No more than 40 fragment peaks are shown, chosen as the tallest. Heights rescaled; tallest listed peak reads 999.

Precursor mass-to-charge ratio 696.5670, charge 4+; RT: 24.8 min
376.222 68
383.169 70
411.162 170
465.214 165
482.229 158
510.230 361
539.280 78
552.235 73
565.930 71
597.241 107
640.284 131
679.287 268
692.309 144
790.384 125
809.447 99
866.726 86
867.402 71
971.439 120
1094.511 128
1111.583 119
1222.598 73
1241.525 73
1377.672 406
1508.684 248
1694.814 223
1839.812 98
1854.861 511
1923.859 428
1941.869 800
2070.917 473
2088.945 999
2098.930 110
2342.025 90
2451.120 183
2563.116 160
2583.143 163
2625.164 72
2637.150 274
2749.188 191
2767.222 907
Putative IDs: not identified

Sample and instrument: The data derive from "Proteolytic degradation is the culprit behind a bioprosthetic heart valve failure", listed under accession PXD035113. This one is from Homo sapiens. Proteolysis: trypsin. Tandem mass spectra were obtained on maXis.